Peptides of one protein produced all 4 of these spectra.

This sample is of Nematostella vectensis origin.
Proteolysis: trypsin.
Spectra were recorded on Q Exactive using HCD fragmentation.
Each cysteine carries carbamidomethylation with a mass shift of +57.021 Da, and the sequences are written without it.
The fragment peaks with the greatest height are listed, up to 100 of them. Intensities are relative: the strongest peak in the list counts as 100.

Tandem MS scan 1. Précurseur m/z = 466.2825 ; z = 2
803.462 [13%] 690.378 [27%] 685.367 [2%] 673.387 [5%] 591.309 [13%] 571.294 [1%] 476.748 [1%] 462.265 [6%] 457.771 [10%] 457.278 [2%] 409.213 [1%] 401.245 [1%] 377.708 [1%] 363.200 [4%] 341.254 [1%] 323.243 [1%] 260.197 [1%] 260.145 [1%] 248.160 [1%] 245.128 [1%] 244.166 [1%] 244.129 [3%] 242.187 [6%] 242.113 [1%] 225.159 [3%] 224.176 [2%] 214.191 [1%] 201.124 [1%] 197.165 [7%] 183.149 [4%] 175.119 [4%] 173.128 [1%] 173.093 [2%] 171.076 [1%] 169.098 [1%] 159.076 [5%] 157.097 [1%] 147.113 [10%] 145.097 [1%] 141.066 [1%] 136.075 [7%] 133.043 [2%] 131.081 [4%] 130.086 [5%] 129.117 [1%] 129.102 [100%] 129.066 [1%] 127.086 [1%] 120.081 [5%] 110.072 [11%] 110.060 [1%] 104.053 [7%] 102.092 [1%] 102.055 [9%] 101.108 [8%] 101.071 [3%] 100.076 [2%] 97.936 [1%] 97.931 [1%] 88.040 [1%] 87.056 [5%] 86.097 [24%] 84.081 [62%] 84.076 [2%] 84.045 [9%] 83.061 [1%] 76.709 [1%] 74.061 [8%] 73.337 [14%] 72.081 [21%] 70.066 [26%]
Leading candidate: KLVEVTSR
Confidence: 0.99
Marked peaks: immonium K-NH3 (84.081), y6 (690.378), immonium L/I (86.097), immonium V (72.081), y7 (803.462), y5 (591.309), p-NH3^2 (457.771), immonium E-H2O (84.045), immonium E (102.055), immonium T (74.061), a1 (101.108), y4 (462.265), b2 (242.187), y1 (175.119), y3 (363.200), b2-NH3 (225.159), b2-H2O (224.176), p-H2O^2 (457.278), b3-H2O (323.243), b3 (341.254), a2 (214.191), y2-NH3 (245.128)

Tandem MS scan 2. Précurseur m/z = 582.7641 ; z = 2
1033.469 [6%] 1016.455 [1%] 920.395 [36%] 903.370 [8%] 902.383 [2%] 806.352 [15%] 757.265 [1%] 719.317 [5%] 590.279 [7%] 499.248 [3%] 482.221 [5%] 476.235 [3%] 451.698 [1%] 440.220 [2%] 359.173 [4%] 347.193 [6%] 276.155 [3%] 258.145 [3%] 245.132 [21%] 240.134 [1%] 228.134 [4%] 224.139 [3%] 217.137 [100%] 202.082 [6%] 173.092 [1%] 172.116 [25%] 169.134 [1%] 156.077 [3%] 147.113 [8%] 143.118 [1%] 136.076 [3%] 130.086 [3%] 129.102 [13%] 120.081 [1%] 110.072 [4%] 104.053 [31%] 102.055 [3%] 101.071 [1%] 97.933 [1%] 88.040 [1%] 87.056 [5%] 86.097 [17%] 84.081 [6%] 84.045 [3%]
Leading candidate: MLNSENEAEK
Confidence: 0.99
Marked peaks: a2 (217.137), y8 (920.395), immonium M (104.053), b2 (245.132), immonium L/I (86.097), y7 (806.352), y1-H2O (129.102), y8-NH3 (903.370), y1 (147.113), y5 (590.279), y3 (347.193), immonium K-NH3 (84.081), int. NS (202.082), y6 (719.317), immonium N (87.056), int. LN (228.134), b3 (359.173), y1-NH3 (130.086), immonium E (102.055), y2 (276.155), y2-H2O (258.145), immonium E-H2O (84.045), y4 (476.235), y8-H2O (902.383), y9-NH3 (1016.455), y8-H2O^2 (451.698)

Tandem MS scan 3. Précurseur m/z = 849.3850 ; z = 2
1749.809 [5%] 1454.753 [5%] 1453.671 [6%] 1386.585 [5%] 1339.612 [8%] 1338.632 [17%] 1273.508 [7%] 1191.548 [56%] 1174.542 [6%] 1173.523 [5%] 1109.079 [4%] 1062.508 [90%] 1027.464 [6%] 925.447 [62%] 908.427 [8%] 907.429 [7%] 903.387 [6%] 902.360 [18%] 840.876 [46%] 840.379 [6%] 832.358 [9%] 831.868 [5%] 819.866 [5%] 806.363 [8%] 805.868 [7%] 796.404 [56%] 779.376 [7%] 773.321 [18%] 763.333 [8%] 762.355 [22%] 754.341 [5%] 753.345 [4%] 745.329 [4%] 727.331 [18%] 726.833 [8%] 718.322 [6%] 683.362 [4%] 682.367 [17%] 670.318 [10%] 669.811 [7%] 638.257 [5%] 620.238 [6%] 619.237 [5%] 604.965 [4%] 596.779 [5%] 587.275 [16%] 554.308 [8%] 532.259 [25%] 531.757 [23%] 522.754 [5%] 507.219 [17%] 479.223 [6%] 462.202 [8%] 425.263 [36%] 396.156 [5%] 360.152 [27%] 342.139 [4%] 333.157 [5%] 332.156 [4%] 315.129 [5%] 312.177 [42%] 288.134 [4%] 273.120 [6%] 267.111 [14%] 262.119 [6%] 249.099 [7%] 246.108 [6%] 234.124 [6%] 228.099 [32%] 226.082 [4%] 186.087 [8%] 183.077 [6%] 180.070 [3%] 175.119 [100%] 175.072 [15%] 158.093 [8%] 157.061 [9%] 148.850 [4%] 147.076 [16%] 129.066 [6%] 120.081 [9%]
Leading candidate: SSANFEHENQELHR
Confidence: 0.99
Marked peaks: y1 (175.119), y8 (1062.508), y7 (925.447), y6 (796.404), y9 (1191.548), p-NH3^2 (840.876), y2 (312.177), y3 (425.263), b3-H2O (228.099), b4 (360.152), y8^2 M+1 (532.259), y8^2 (531.757), y12^2 (762.355), b7 (773.321), b8 (902.360), b5 (507.219), y5 (682.367), y10 (1338.632), a2 (147.076), y9-H2O^2 (587.275), b2 (175.072), int. EH (267.111), y10^2 M+1 (670.318), b2-H2O (157.061), immonium F (120.081), y4 (554.308), int. ANFE (462.202), y13^2 M+1 (806.363), y11^2 (726.833), y7-NH3 (908.427), int. AN (186.087), y1-NH3 (158.093), y10^2 (669.811), y13^2 (805.868), int. EH-H2O (249.099), y6-NH3 (779.376), y7-H2O (907.429), b11 (1273.508), a5 (479.223), int. NF-CO (234.124), int. SAN (273.120), p-H2O^2 (840.379), int. NF (262.119), b3 (246.108), y11-NH3^2 (718.322), y8-H2O^2 (522.754), int. ANF (333.157), b6-NH3 (619.237), b12 (1386.585), y12-H2O^2 (753.345), a7 (745.329), b4-H2O (342.139), a4 (332.156)

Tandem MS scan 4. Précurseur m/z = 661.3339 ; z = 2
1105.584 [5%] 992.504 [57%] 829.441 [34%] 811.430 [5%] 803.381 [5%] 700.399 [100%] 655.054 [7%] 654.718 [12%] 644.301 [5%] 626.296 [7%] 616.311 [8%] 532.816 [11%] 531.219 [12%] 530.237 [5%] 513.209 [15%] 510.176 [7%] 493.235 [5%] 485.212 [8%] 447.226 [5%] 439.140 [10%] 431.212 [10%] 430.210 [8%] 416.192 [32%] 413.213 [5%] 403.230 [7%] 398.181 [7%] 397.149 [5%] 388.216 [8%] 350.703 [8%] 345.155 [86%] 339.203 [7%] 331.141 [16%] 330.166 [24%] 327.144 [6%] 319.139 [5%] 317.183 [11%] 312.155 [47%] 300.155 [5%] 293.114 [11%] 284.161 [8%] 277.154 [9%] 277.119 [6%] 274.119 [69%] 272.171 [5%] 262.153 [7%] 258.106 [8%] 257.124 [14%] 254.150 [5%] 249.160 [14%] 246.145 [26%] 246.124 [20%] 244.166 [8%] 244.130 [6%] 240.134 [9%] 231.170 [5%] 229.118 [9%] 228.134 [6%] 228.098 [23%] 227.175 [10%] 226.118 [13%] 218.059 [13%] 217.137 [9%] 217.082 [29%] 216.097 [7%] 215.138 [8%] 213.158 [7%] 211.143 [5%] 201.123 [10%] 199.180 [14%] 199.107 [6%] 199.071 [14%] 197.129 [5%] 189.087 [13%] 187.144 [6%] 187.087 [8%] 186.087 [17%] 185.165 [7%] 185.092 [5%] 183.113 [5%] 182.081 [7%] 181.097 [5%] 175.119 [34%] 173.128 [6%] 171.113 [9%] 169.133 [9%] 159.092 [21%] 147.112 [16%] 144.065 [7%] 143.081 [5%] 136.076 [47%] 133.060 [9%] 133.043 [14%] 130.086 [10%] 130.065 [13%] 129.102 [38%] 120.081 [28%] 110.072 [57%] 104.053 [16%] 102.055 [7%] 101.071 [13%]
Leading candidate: DTIYEPTVLDR
Confidence: 0.99
Marked peaks: y6 (700.399), y8 (992.504), immonium Y (136.076), b3-H2O (312.155), y1 (175.119), y7 (829.441), b2 (217.082), b3 (330.166), b2-H2O (199.071), a2 (189.087), y6^2 (350.703), immonium E (102.055), y3 (403.230), y9 (1105.584), y7-H2O (811.430), b4 (493.235)

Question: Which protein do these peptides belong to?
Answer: CEP250 coiled coil domain-containing protein (NEMVEDRAFT_v1g165346, A7S1K9).

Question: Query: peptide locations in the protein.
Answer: MLNSENEAEK (173-182), SSANFEHENQELHR (412-425), KLVEVTSR (444-451), DTIYEPTVLDR (537-547).

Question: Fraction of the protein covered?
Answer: 43 of 586 residues; coverage 7%.